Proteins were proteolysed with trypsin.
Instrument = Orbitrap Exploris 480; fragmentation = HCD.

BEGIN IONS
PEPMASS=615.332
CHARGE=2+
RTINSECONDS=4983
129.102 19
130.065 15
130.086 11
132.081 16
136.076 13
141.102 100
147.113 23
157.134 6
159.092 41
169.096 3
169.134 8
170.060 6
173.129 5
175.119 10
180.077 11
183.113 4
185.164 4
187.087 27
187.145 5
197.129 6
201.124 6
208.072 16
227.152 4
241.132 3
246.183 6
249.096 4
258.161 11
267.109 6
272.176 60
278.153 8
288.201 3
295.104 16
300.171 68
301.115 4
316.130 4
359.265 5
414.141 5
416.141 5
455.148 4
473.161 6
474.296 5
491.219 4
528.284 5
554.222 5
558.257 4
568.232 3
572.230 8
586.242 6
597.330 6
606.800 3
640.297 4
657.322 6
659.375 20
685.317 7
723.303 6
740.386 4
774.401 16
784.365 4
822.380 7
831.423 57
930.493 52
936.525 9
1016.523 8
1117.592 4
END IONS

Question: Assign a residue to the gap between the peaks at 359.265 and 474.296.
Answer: Between the peaks lies a gap of 115.031, matching aspartate (D), for which the residue mass is 115.027.

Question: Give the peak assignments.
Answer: {"147.11": "y1 +K", "246.18": "y2 +V", "359.27": "y3 +I", "474.30": "y4 +D", "659.38": "y6 +GQ", "774.40": "y7 +N(deam)", "831.42": "y8 +G", "930.49": "y9 +V", "300.17": "b2 +LW", "129.10": "y1-18", "130.09": "y1-17", "272.18": "a2", "301.12": "internal N(deam)GQ", "416.14": "internal N(deam)GQD", "159.09": "Imm-W"}

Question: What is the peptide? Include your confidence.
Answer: LWVGN(deam)GQDIVK - 99%

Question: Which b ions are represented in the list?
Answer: b2.

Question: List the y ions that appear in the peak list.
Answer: y1, y2, y3, y4, y6, y7, y8 and y9.

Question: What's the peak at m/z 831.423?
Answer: The ion observed at m/z 831.423 is y8. It represents the last 8 residues (GNGQDIVK), charge 1+.

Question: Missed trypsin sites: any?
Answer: No, none.